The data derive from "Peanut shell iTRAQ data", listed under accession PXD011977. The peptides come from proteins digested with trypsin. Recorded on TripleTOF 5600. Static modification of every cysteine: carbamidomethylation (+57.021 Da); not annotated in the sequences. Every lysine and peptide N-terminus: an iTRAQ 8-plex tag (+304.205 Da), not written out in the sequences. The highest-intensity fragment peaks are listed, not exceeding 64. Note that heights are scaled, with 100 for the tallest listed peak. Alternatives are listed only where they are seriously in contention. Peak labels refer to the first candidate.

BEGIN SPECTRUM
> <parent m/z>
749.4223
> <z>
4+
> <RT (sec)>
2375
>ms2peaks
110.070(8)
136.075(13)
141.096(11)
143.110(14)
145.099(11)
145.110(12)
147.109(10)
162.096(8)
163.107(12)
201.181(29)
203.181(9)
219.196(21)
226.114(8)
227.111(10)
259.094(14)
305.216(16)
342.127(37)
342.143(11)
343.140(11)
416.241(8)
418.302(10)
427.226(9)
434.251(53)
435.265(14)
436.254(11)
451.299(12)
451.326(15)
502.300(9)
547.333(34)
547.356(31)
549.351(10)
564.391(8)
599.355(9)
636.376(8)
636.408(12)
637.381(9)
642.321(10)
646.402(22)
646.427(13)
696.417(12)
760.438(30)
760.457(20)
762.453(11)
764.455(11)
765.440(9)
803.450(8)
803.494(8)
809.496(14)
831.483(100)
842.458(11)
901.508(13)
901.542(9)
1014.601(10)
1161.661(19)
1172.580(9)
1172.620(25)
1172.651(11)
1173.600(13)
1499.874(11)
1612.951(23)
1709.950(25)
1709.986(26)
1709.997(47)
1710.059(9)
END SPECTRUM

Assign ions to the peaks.
451.326 y1
636.408 y3
764.455 y4
901.508 y5
1014.601 y6
1161.661 y7
1612.951 y11
1709.997 y12
434.251 b1
547.333 b2
646.402 b3
760.457 b4
831.483 b5
1172.620 b8
803.494 a5
342.127 int(PED)
436.254 int(LPPQ)
502.300 int(QLLF)
599.355 int(PQLLF)
110.070 imm. H

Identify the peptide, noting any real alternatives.
ELVNAPEDLPPQLLFIHQGQK
Posterior probability: 99%